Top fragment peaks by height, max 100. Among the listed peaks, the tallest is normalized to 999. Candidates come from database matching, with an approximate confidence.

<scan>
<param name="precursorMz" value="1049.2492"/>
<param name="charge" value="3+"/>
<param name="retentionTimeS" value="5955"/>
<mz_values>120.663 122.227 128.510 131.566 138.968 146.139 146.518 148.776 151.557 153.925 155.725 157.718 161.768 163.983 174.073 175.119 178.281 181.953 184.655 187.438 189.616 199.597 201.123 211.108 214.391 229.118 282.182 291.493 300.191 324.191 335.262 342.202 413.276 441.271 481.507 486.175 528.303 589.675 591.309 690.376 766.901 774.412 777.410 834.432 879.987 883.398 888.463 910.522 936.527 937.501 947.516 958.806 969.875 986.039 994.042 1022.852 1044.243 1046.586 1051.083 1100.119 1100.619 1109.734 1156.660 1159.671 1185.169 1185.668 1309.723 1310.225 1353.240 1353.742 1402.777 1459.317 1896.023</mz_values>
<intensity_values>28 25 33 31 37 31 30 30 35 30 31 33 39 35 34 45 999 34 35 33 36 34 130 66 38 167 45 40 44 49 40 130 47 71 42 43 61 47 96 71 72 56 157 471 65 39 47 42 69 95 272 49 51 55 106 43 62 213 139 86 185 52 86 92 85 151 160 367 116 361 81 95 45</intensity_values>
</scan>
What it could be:
#1 EVIVSPLATEVIHQEDILIVIGSVTDISR 99%
Modified residues: none; Molecular formula: C140H237N35O46; Precursor error: -0.8 ppm; Intensity explained: 61%; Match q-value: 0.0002; Source protein: Ktr system potassium uptake protein C (ktrC, P39760); Residues the ladder does not order: E1-V2, P6-T9, E10-I17, T25-S28
Ions assigned: 175.119 is y1 | 201.123 is a2 | 211.108 is b2-H2O | 229.118 is b2 | 282.182 is internal PLA | 300.191 is internal IVS | 324.191 is b3-H2O | 342.202 is b3 | 413.276 is a4 | 441.271 is b4 | 528.303 is b5 | 591.309 is y5 | 690.376 is y6 | 777.410 is y7 | 834.432 is y8 | 910.522 is b9 | 937.501 is b17++ | 947.516 is y9 | 994.042 is b18++ | 1046.586 is y10 | 1100.119 is b20++ | 1100.619 is b20++ iso1 | 1156.660 is b21++ | 1159.671 is y11 | 1185.169 is b22++ | 1185.668 is b22++ iso1 | 1309.723 is y24++ | 1310.225 is y24++ iso1 | 1353.240 is y25++ | 1353.742 is y25++ iso1 | 1402.777 is y26++ | 1459.317 is y27++

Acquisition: Taxon: Bacillus subtilis subsp. subtilis str. 168. Recorded for this sample: strain: 168; material: cells, soluble proteome; treatment: in-cell crosslinking with DSSO; extract: crosslinked peptides enriched by cation exchange and size exclusion chromatography. Proteolysis: trypsin. What were the spectra measured on? Orbitrap Fusion Lumos.